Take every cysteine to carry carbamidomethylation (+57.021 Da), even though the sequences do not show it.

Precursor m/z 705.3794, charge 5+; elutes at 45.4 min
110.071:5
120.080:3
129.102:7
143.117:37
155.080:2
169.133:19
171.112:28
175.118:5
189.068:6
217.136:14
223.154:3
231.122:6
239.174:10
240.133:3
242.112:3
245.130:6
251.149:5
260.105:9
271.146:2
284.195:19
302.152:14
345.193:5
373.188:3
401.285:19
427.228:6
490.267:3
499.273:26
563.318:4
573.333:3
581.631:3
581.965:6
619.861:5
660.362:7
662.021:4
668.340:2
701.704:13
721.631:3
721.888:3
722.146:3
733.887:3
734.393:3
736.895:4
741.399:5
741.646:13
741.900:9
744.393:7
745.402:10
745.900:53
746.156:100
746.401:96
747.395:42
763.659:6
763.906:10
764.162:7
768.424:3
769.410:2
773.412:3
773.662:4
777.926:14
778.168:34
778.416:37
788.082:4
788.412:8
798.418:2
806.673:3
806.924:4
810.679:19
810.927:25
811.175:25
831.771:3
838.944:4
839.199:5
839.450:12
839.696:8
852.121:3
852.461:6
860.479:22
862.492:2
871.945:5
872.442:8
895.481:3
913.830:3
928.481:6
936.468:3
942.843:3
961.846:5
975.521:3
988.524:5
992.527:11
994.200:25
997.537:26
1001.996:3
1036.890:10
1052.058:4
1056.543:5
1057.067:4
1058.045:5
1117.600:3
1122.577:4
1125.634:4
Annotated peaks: 110.071: H immonium, 120.080: F immonium, 143.117: a2+, 171.112: b2+, 175.118: y1+, 242.112: internal PGS, 260.105: internal MGA, 284.195: b3+, 302.152: internal IMG, 373.188: internal IMGA, 401.285: y3+, 427.228: internal PGSGK, 490.267: y9-H2O++, 499.273: y9++, 563.318: y10++, 573.333: y5+, 619.861: y11++, 660.362: y6+, 747.395: y7+, 852.121: y23+++, 852.461: y23+++ iso1, 860.479: y8+, 913.830: y25+++, 942.843: y26+++, 961.846: y27+++, 975.521: y17-NH3++, 994.200: y28+++, 997.537: y9+, 1036.890: y30+++, 1125.634: y10+
Suggested sequence: AVIMGAPGSGKGTVSSRITTHFELKHLSSGDLLR (confidence 0.99)
Modified residues: none; Chemical formula: C153H256N46O47S; Error: -4.8 ppm; Intensity explained: 32%; Cleavages seen: 17 of 33; Measured neutral mass: 3521.861 Da

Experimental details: The biological material was derived from Homo sapiens. Peptides were produced with trypsin as the protease. Spectra were acquired by HCD fragmentation.